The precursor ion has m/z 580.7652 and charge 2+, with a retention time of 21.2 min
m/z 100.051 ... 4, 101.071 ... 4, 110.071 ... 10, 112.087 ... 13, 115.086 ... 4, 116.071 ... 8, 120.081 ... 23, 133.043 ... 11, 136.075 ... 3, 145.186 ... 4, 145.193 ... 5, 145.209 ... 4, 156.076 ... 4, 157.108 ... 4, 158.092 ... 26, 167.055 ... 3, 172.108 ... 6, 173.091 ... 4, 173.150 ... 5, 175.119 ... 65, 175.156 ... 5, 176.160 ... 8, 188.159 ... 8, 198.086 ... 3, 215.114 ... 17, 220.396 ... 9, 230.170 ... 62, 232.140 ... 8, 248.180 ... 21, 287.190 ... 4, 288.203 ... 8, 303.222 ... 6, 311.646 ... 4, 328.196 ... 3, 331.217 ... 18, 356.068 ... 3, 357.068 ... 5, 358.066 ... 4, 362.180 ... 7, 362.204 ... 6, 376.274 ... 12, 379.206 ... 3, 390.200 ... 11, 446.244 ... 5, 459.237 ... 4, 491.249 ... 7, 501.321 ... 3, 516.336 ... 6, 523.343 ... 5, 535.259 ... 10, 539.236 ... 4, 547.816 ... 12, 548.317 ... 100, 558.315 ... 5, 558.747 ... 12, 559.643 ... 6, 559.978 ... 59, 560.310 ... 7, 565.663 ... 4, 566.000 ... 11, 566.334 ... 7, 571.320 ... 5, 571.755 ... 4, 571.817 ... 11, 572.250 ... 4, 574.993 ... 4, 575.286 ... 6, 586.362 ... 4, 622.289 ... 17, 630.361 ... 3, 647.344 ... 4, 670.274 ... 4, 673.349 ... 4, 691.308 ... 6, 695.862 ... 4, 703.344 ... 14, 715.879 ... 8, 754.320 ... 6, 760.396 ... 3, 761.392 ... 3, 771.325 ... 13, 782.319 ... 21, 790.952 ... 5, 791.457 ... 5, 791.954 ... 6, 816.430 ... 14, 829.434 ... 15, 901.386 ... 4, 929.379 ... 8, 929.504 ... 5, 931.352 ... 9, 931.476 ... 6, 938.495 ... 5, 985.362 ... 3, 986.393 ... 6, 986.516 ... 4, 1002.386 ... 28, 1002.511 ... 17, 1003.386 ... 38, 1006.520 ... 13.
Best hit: (tmt)-C(cam)TMC(cam)FGR (high, 99%)
Modifications: a TMT 6/10/11-plex tag on the N-terminus, carbamidomethylation on C1 and carbamidomethylation on C4
Molecular formula: C44[13C]4H78N13[15N]O13S3
Theoretical neutral mass: 1159.5139 Da
Mass error: +1.6 ppm
Bonds covered: 6 of 6
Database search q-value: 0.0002
Organism: Oceanidesulfovibrio marinus
What each peak is: immonium R-NH3 at 112.09, immonium F at 120.08, immonium C(cam) at 133.04, y1-H2O at 157.11, y1-NH3 at 158.09, y1 at 175.12, y2-NH3 at 215.11, whole tag at 230.17, y2 at 232.14, y3-NH3 at 362.18, a1 at 362.20, y3 at 379.21, b1 at 390.20, b2 at 491.25, y4 at 539.24, precursor-H2O++ at 571.76, precursor-NH3++ at 572.25, b3 at 622.29, y5 at 670.27, a4 at 754.32, y6 at 771.33, b4 at 782.32, a5 at 901.39, b5 at 929.38, b6 at 986.39

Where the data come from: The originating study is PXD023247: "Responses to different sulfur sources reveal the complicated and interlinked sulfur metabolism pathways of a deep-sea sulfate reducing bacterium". Material from Oceanidesulfovibrio marinus was analysed. Experimental condition: run type: fraction series; strain: CS1; material: cells. enzyme=trypsin. Measured on Q Exactive Plus (HCD).